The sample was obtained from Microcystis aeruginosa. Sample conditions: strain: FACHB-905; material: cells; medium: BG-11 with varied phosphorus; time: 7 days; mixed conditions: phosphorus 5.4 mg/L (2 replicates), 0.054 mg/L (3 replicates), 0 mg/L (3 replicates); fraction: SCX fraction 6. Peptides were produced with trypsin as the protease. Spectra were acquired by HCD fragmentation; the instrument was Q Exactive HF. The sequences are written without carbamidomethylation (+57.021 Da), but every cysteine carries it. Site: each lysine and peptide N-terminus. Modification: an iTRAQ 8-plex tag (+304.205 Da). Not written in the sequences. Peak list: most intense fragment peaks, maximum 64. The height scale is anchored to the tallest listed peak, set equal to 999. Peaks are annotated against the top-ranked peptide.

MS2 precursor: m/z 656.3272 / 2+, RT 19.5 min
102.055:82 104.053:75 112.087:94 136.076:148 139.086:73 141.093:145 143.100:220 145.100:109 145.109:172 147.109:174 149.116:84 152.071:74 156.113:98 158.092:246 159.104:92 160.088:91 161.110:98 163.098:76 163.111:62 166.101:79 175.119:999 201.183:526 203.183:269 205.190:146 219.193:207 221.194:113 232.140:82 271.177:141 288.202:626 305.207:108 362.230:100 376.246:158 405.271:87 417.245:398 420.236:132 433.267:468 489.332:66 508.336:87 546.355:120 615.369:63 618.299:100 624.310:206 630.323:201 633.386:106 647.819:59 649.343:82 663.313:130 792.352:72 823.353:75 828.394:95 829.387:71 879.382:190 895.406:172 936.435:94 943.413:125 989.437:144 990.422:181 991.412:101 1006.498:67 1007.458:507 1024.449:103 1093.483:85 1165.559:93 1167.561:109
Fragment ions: 102.055 [E immonium]; 104.053 [M immonium]; 112.087 [R-NH3 immonium]; 158.092 [y1-NH3]; 175.119 [y1]; 271.177 [y2-NH3]; 288.202 [y2]; 405.271 [a1]; 417.245 [y3]; 433.267 [b1]; 647.819 [parent-NH3 2+]; 649.343 [b3]; 663.313 [y5]; 792.352 [y6]; 879.382 [y7]; 895.406 [b5]; 1024.449 [b6]
Best match: QSEMDELR
Certainty: very strong
Close rivals: none
Calculated monoisotopic mass: 1310.6443 Da
Precursor mass error: -3.4 ppm
Matched intensity: 39%
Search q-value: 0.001
From protein: Phasin family protein (MAE_54370, B0JGJ3)
Protein positions: 81-88
Species: Microcystis aeruginosa
Measured neutral mass: 1310.640 Da